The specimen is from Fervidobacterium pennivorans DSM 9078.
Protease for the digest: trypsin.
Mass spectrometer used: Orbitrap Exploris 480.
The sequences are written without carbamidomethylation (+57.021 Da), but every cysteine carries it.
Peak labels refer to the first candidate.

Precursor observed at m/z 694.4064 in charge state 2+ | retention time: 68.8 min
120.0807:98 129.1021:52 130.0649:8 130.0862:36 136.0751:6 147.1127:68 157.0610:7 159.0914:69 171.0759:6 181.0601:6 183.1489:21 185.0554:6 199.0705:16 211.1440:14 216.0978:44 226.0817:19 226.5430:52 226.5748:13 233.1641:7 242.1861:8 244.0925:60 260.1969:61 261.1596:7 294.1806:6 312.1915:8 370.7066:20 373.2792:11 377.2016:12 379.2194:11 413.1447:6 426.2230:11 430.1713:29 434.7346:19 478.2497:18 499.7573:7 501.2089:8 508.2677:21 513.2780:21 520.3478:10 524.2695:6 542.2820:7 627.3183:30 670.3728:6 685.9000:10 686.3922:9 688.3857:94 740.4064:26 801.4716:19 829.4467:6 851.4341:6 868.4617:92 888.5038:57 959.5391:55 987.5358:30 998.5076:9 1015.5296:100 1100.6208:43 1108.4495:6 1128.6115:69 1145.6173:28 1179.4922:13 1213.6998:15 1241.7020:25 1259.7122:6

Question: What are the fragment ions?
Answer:
- y1, 147.1127
- y2, 260.1969
- y3, 373.2792
- y4, 520.3478
- b4, 513.2780
- b5, 627.3183
- b6, 740.4064
- b6++, 370.7066
- b7, 868.4617
- b7++, 434.7346
- b8, 1015.5296
- b8++, 508.2677
- b9, 1128.6115
- b10, 1241.7020
- y1-H2O, 129.1021
- y1-NH3, 130.0862
- y2-H2O, 242.1861
- y9-H2O, 1100.6208
- y10-H2O, 1213.6998
- b7-NH3, 851.4341
- b7-NH3++, 426.2230
- b8-NH3, 998.5076
- b8-NH3++, 499.7573
- a8, 987.5358
- parent-NH3++, 685.9000
- int. QD-CO, 216.0978
- int. FI-CO, 233.1641
- int. QD, 244.0925
- int. FI, 261.1596
- imm F, 120.0807

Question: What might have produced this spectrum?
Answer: RLQDNLQFILK, 0.99

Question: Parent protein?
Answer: Hydroxylamine reductase (hcp, H9UDV4), residues 33 to 43.

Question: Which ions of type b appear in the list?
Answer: b4, b5, b6, b7, b8, b9 and b10.

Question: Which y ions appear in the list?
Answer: y1, y2, y3 and y4.